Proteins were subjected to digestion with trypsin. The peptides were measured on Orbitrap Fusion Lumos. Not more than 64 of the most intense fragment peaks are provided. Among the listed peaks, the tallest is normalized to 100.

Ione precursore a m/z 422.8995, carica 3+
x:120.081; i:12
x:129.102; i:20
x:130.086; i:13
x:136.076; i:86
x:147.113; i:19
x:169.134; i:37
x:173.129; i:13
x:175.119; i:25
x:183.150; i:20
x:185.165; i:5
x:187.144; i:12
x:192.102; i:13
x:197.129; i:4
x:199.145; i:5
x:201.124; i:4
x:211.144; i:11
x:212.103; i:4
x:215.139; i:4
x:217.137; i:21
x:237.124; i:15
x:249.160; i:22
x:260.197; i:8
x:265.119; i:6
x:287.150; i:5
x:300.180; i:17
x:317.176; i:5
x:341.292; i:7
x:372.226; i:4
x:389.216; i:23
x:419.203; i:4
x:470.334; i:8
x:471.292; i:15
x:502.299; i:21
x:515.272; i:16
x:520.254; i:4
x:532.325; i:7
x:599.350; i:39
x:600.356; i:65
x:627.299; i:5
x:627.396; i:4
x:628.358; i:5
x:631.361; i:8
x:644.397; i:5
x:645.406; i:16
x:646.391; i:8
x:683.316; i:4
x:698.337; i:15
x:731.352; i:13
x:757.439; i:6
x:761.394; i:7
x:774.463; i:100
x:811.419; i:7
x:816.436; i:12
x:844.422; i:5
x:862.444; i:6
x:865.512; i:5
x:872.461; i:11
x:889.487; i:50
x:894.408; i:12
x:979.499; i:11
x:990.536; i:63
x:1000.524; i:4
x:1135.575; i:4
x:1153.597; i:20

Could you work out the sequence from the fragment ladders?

The uncharged mass of the precursor at m/z 422.8995 (3+) is 1265.677 Da.

y ladder, starting at 19.018 for water plus a proton, read from the C-terminus:
y1 147.113: +128.095 = K
y2 260.197: +113.084 = L/I
y4 471.292: +211.095 = a gap that fits N + P (order open)
y5 627.396: +156.104 = R
y6 774.463: +147.067 = F
y7 889.487: +115.024 = D
y8 990.536: +101.049 = T
y9 1153.597: +163.061 = Y
The last y ion falls 113.09 short of MH+, which corresponds to L/I

What the steps support is LYTDFR[gap 211.095]LK; they leave the rest open. Read L as L or I.

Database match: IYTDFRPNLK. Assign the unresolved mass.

The gap of 211.095 is PN, calculated 211.096.
Peptide mass: 1265.677 Da (calculated).

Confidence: 99%
Interpreted peaks: imm F (120.081) | y1-H2O (129.102) | y1-NH3 (130.086) | imm Y (136.076) | y1 (147.113) | internal-PN (212.103) | internal-YT-CO (237.124) | a2 (249.160) | y2 (260.197) | internal-YT (265.119) | internal-DFR (419.203) | y4 (471.292) | internal-FRPN (515.272) | internal-TDFR (520.254) | y5 (627.396) | y6-NH3 (757.439) | y6 (774.463) | y7-NH3 (872.461) | y7 (889.487) | y8 (990.536) | y9 (1153.597)